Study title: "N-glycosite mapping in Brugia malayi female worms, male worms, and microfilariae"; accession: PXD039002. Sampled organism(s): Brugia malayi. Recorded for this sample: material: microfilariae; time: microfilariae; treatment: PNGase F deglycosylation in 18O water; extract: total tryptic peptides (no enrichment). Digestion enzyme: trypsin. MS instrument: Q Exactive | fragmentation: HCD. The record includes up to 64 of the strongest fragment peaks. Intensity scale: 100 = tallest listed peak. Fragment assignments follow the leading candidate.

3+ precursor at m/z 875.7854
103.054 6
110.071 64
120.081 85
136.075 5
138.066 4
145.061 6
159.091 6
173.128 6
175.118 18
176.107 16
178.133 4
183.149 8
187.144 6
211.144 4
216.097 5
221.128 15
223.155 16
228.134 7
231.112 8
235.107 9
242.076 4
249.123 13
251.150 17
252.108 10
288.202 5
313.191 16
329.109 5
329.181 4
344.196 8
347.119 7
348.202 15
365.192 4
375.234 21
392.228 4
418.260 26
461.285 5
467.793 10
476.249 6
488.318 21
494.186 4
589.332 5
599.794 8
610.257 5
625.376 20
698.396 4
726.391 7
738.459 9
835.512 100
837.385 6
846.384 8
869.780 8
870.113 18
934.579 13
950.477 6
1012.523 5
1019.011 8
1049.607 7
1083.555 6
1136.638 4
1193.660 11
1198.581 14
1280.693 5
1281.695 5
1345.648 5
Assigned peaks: 835.512: y7, 120.081: immonium F, 110.071: immonium H, 418.260: y7(2+), 375.234: y3, 488.318: y4, 625.376: y5, 175.118: y1, 870.113: precursor-NH3(3+), 251.150: int. LH, 313.191: y5(2+), 223.155: int. LH-CO, 221.128: a2, 348.202: int. PLH, 1198.581: b11, 934.579: y8, 249.123: b2, 1193.660: y11, 252.108: int. HN, 467.793: y8(2+), 235.107: int. FS, 738.459: y6, 231.112: b2-H2O, 183.149: int. PL-CO, 846.384: b16(2+), 1019.011: y19(2+), 344.196: b3-H2O, 869.780: precursor-H2O(3+), 599.794: b11(2+), 228.134: int. IN, 347.119: int. SGSD, 1049.607: y9, 726.391: b6, 837.385: b16-H2O(2+), 476.249: b4, 1083.555: b10, 145.061: int. SG, 950.477: y18(2+), 1281.695: y12 M+1, 1280.693: y12, 1012.523: b9, 1345.648: b12, 589.332: b5, 216.097: int. NT, 461.285: int. PLHI, 288.202: y2, 1136.638: y10, 329.181: int. TIN, 365.192: int. NLH, 211.144: int. PL, 698.396: a6
Possible sequences:
1) FTINLHNTAADFSGSDVPLHISIR (confidence 99%)
Share of listed intensity explained: 90%
Bond coverage: 19 of 23
Observed mass: 2624.334 Da